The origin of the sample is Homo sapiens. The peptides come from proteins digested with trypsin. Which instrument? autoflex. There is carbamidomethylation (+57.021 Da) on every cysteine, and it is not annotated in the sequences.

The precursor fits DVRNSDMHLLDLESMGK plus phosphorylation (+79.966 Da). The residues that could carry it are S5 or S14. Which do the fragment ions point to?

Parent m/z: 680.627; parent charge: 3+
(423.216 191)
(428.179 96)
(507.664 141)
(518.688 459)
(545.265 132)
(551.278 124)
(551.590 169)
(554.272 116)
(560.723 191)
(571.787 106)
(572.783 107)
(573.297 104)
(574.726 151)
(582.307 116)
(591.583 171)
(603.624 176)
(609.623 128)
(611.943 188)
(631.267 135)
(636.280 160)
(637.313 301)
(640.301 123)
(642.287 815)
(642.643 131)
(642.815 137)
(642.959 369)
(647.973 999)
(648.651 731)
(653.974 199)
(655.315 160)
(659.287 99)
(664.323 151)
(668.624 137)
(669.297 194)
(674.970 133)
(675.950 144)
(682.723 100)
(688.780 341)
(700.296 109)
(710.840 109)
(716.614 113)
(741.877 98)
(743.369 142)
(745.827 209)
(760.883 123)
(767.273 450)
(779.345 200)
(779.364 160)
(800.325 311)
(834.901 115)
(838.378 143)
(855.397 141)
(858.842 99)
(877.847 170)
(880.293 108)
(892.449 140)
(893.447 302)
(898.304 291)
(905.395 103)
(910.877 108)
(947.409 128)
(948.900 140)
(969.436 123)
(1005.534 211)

y11^2 at 637.313, b11^2 at 688.780 and b6 at 767.273 can be explained by S5 but not by S14. The location is S5: DVRNS[Phospho]DMHLLDLESMGK.

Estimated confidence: near certain
Marked peaks: 554.272 b5-H3PO4, 571.787 y10^2, 574.726 b9^2, 631.267 b10^2, 637.313 y11^2, 642.287 y16^3, 647.973 parent-H3PO4^3, 664.323 y6, 669.297 b6-H3PO4, 674.970 parent-NH3^3, 688.780 b11^2, 767.273 b6, 779.364 y7, 800.325 b7-H3PO4, 880.293 b7-H2O, 892.449 y8, 898.304 b7, 947.409 b16^2, 1005.534 y9